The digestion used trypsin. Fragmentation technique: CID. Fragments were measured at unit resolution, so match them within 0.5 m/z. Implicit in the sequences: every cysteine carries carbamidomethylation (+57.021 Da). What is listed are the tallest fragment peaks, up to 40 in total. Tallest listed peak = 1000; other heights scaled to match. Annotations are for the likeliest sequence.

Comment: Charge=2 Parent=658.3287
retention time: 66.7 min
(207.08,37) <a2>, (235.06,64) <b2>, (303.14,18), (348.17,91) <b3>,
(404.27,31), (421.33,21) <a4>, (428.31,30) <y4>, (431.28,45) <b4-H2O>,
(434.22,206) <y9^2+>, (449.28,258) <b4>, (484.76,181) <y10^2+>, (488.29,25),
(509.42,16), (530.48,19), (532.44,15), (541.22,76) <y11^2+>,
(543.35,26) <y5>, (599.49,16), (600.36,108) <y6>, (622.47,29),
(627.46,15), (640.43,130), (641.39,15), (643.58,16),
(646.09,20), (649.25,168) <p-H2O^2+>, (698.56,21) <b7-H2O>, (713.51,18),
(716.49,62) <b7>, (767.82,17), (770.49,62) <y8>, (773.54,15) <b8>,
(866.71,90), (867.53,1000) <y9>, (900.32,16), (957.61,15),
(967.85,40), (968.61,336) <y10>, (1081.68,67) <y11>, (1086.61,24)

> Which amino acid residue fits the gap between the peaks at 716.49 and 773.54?
The gap equals 57.05 and corresponds to glycine (G), which has a residue mass of 57.02.

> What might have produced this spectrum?
AYITPGLGDAGDR[Label:13C(6)15N(4)]
Estimated confidence: 0.99
Lower-ranked matches: n/a